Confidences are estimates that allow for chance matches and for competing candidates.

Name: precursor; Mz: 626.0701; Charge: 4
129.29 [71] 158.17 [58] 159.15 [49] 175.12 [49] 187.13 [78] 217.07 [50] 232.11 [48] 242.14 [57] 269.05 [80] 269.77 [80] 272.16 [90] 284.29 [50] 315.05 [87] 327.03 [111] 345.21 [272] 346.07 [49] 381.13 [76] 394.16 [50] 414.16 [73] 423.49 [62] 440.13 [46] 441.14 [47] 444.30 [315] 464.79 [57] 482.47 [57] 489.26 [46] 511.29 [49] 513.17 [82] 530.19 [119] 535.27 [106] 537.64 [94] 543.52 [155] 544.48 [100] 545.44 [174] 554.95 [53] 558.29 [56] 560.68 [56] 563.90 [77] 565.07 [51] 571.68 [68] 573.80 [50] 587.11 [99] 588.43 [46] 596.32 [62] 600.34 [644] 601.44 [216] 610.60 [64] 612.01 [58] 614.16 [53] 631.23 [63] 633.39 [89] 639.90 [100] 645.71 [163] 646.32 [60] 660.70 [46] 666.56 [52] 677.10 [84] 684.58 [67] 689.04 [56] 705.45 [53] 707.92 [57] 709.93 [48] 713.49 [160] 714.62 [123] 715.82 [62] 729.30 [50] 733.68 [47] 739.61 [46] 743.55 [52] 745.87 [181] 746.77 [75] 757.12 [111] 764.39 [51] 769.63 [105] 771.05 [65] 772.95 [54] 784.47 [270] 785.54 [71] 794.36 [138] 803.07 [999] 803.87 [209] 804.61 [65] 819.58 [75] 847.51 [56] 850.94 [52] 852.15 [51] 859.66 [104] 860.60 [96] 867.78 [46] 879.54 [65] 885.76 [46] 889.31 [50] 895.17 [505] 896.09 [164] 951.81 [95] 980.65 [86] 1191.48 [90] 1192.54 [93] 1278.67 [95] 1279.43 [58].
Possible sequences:
1) DAQVAMSHHDVSPNDIALGVVIGR (prob. 0.99)
Chemical formula: C106H173N33O35S
Monoisotopic mass: 2500.2493 Da
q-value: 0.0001
From protein: Arabinose ABC transporter permease (BK022_07700, A0A1S1P7K4)
Location: 16-39
Species: Methylorubrum extorquens
Observed mass: 2500.251 Da
Residues whose order the peaks leave open: D1-A2, A5-D10, P13-D15
Annotation:
y1	175.12
b2	187.13
y2	232.11
y5++	272.16
b3	315.05
y3	345.21
b4	414.16
y4	444.30
y6	600.34
y6 M+1	601.44
b12++	639.90
y14++	705.45
y7	713.49
y8	784.47
y8 M+1	785.54
b15++	803.07
b16++	859.66
y9-H2O	879.54
b17++	895.17
b18++	951.81
b11	1191.48
b12	1278.67

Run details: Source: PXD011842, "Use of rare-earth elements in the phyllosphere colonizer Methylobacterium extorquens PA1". This one is from Methylorubrum extorquens PA1. The sample: strain: PA1; material: bacterial cells. Cleavage enzyme: trypsin. Run on Orbitrap Fusion, fragmented with HCD. The fragment scans are low resolution (about ±0.5 m/z).